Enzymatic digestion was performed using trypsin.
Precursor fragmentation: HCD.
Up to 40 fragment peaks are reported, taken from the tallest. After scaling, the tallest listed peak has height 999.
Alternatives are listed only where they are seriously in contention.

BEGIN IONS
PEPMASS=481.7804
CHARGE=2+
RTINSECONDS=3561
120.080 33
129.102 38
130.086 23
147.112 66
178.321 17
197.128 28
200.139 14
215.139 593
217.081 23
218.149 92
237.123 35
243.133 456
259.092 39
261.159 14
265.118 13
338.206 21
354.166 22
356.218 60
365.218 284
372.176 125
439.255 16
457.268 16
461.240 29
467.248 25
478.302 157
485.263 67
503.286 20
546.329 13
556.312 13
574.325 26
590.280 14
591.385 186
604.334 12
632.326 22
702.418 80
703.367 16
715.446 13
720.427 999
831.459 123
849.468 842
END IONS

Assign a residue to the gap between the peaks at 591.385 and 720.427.
The separation is 129.042, consistent with glutamate (E) at residue mass 129.043.

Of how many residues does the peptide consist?
Residues: 8.

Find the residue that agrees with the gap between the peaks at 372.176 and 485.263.
Taking the difference yields 113.087, in agreement with leucine or isoleucine (L/I), residue mass 113.084.

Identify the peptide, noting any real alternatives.
IEELIFAK (confidence 99%)

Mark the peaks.
120.080 Imm-F
129.102 y1-18
130.086 y1-17
147.112 y1
200.139 y2-18
215.139 a2
218.149 y2
243.133 b2
259.092 int. EE
261.159 int. IF
338.206 int. ELI-18
354.166 b3-18
356.218 int. ELI
365.218 y3
372.176 b3
457.268 a4
467.248 b4-18
478.302 y4
485.263 b4
503.286 int. ELIF
591.385 y5
702.418 y6-18
720.427 y6
831.459 y7-18
849.468 y7

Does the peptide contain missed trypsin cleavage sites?
None present.